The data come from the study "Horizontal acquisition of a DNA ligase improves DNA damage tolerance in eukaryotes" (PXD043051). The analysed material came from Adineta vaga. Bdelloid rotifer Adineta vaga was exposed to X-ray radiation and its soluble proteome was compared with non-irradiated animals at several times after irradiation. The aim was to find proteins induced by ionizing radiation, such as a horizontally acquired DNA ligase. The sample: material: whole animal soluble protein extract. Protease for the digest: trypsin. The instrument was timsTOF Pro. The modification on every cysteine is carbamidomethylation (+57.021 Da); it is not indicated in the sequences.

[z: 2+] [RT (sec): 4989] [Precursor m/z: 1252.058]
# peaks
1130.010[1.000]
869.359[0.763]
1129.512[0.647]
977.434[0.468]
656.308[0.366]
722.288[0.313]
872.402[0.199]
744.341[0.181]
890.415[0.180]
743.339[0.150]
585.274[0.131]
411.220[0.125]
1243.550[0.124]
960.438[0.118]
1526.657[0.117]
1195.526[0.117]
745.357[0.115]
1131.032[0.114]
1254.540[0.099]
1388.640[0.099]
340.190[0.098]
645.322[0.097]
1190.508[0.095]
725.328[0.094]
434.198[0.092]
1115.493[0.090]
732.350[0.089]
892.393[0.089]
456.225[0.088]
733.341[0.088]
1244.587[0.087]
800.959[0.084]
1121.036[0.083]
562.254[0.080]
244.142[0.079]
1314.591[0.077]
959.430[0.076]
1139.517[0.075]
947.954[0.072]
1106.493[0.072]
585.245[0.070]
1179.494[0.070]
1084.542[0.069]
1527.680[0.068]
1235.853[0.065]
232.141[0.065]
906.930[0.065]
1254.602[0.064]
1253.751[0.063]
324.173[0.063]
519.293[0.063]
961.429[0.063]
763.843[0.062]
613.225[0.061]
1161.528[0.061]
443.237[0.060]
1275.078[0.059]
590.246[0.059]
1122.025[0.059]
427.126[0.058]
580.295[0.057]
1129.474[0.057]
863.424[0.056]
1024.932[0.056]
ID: NMPIEASFSPDAQFVFCGASDGR
Reliability: almost certain
Lower-ranked matches: none found
Mods: only the fixed ones | Theoretical neutral mass: 2502.0944 Da | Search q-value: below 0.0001
Fragment assignments: y2 at 232.14; y4 at 434.20; y6 at 562.25; y7 at 722.29; y8 at 869.36; y10 at 1115.49; y11 at 1243.55; y12 at 1314.59; y14 at 1526.66; y14++ at 763.84; y21++ at 1129.51; b4 at 456.23; b5 at 585.27; b6 at 656.31; b7 at 743.34; b8 at 890.42; b9 at 977.43; b13 at 1388.64; b7-H2O at 725.33; b8-H2O at 872.40; b9-H2O at 959.43; int PIE at 340.19; int PIEASF at 645.32; y21++ isotope at 1130.01